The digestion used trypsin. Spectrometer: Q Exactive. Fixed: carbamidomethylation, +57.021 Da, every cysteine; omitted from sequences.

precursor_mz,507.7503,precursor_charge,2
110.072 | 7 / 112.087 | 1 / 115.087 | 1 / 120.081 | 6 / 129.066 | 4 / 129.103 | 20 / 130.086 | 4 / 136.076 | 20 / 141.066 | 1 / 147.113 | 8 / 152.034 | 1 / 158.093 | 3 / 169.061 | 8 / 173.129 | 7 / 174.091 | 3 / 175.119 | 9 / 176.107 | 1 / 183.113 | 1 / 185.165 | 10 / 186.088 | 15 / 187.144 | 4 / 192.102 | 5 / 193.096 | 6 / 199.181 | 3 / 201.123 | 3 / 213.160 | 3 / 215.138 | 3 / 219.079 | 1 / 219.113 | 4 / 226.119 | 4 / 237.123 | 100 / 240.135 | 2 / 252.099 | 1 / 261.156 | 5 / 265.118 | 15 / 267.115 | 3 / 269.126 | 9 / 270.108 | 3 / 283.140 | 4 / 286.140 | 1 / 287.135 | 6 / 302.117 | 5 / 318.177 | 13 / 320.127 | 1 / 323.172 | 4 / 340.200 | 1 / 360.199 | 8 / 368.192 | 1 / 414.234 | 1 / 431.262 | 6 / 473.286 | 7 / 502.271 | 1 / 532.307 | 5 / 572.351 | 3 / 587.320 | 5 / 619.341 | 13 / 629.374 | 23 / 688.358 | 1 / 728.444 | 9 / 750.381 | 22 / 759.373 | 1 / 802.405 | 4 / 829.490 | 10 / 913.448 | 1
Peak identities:
- y1, 147.113
- y2, 261.156
- y3, 318.177
- y4, 431.262
- y5, 532.307
- y6, 619.341
- y7, 750.381
- y8, 913.448
- b2, 265.118
- y1-H2O, 129.103
- y1-NH3, 130.086
- y4-NH3, 414.234
- a2, 237.123
- internal-TL-CO, 187.144
- internal-TL, 215.138
- internal-MS, 219.079
- internal-MST-H2O, 302.117
- internal-MST, 320.127
- Imm-Y, 136.076
First choice: TYMSTLGNK (prob. 99%)
Mods: none
Chemical formula: C43H71N11O15S
Calculated monoisotopic mass: 1013.4852 Da
Explained intensity: 54%
Backbone bonds with an ion: 8 of 8
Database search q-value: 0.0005
Order not shown by the fragments: none